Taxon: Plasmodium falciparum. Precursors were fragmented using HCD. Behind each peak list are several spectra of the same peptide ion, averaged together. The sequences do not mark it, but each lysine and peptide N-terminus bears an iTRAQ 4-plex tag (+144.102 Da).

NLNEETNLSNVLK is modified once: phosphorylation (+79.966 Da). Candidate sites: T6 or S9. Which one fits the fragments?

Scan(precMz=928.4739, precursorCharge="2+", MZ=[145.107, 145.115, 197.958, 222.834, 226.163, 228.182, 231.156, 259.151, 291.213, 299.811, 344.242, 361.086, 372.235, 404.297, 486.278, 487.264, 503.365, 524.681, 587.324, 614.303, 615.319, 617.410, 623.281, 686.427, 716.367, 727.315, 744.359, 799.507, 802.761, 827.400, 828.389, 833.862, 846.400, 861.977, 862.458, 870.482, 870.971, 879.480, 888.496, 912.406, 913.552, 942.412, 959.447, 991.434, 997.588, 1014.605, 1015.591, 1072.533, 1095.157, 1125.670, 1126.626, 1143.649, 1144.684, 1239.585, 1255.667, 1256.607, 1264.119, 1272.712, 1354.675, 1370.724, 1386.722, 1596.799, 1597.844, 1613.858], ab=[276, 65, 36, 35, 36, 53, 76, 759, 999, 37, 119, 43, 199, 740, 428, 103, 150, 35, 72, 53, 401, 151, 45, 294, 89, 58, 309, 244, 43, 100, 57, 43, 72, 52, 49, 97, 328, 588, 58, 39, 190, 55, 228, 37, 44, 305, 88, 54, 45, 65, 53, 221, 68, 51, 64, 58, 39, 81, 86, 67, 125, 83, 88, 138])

There is a fit between b7 at 959.447 and b8 at 1072.533 and S9, and none between b7 at 959.447 and b8 at 1072.533 and T6. So it is S9: NLNEETNLS[+79.9663]NVLK.

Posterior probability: 99%
Fragment assignments:
291.21 y1
404.30 y2
503.37 y3
617.41 y4
259.15 b1
372.24 b2
486.28 b3
615.32 b4
744.36 b5
959.45 b7
1072.53 b8
686.43 y5-H3PO4
799.51 y6-H3PO4
913.55 y7-H3PO4
1014.61 y8-H3PO4
1143.65 y9-H3PO4
1386.72 y11-H3PO4
827.40 b6-H2O
828.39 b6-NH3
1354.68 b11-H3PO4
231.16 a1
344.24 a2
587.32 a4
716.37 a5
879.48 precursor-H3PO4++
145.11 whole tag
1015.59 y8-H3PO4 iso1